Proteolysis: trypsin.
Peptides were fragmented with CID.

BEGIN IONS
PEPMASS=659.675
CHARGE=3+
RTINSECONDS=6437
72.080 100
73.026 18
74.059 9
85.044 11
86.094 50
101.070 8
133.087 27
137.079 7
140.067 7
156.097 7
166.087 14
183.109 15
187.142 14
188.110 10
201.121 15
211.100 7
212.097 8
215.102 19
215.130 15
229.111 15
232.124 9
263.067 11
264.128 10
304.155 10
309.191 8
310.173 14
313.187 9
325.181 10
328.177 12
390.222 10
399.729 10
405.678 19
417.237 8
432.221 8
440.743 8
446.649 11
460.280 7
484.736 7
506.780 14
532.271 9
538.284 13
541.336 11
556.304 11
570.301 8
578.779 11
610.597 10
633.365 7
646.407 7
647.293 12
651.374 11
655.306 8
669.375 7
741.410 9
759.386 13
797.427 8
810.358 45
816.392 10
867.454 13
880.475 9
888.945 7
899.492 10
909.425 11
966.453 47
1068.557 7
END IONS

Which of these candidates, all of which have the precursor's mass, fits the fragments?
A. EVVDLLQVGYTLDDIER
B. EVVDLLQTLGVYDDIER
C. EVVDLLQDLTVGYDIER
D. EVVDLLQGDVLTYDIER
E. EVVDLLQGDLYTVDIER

EVVDLLQTLGVYDDIER, listed as B. Matched b and y ions: 6 for A, 10 for B, 5 for C, 6 for D and 5 for E.

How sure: 0.99
Matched peaks:
72.080 immonium V
74.059 immonium T
86.094 immonium L/I
101.070 immonium Q
201.121 a(2)
215.102 internal-VD
304.155 y(2)
310.173 b(3)-H2O
405.678 y(6)^2+
417.237 y(3)
532.271 y(4)
538.284 b(5)-H2O
556.304 b(5)
647.293 y(5)
651.374 b(6)-H2O
669.375 b(6)
759.386 y(13)-NH3^2+
797.427 b(7)
810.358 y(6)
880.475 b(8)-H2O
909.425 y(7)
966.453 y(8)